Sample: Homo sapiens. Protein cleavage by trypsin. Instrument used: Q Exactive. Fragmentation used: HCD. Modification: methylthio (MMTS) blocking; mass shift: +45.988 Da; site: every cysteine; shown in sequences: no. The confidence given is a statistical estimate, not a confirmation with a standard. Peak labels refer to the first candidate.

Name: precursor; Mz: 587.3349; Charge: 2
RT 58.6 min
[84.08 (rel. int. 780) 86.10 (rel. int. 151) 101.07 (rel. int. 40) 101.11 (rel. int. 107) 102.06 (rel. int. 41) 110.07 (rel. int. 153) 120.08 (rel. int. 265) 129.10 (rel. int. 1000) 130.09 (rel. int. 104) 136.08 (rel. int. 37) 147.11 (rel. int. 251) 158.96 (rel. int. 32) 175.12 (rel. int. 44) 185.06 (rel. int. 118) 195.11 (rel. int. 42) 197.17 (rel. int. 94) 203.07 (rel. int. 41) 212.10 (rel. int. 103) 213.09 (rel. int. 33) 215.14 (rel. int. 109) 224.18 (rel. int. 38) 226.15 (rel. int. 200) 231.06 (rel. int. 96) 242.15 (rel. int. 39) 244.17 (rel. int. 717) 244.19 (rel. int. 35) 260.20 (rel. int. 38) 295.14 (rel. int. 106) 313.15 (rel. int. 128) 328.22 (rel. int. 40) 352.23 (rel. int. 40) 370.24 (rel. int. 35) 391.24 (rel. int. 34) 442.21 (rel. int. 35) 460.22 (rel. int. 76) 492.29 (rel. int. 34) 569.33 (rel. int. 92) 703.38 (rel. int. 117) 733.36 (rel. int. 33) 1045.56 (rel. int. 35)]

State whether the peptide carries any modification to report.
Negative.

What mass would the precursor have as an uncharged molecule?
The value is 1172.655 Da, the product of (m/z − 1.00728) and 2.

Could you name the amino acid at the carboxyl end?
Lysine, i.e. K.

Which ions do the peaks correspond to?
| m/z | ion |
|---|---|
| 147.11 | y1+ |
| 244.17 | y2+ |
| 391.24 | y3+ |
| 492.29 | y4+ |
| 703.38 | y6+ |
| 1045.56 | y9+ |
| 370.24 | b3+ |
| 129.10 | y1-H2O+ |
| 130.09 | y1-NH3+ |
| 226.15 | y2-H2O+ |
| 224.18 | b2-H2O+ |
| 352.23 | b3-H2O+ |
| 101.11 | a1+ |
| 295.14 | internal TPN-H2O |
| 313.15 | internal TPN |
| 460.22 | internal PNTF |
| 84.08 | imm. K-NH3 |
| 86.10 | imm. L/I |
| 101.07 | imm. Q |
| 120.08 | imm. F |

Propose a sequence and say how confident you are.
KLQTPNTFPK 0.99

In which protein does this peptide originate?
Nucleolar and coiled-body phosphoprotein 1 (NOLC1, Q14978), residues 604 to 613.